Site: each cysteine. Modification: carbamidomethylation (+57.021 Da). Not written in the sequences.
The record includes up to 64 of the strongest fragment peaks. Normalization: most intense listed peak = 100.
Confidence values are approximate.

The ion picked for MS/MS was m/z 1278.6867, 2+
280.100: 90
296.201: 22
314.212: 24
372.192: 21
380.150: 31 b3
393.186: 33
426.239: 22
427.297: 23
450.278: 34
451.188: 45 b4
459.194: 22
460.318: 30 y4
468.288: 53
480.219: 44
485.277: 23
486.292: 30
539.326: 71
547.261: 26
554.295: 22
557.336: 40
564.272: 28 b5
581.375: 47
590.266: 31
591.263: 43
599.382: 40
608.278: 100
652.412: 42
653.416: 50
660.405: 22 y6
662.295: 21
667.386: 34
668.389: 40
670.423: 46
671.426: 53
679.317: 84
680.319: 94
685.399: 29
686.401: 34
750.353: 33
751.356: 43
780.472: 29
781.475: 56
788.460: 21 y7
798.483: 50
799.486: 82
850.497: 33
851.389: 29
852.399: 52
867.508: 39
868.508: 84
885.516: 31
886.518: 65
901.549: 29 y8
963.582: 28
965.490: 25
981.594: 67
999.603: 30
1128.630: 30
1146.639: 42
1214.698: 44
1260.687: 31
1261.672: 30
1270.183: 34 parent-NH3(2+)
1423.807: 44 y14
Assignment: SEYALQAEQLGTGHAVLQAESLLK - highly likely
Modified residues: none
Monoisotopic mass: 2555.3231 Da
Precursor mass error: +14.0 ppm
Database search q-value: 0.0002
Species: Carnobacterium maltaromaticum
Measured neutral mass: 2555.359 Da

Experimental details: Experimental condition: material: bacterial cells; medium: meat simulation medium; time: exponential growth phase. Cleavage enzyme: trypsin. Instrument used: Q Exactive HF-X. Fragmentation used: HCD.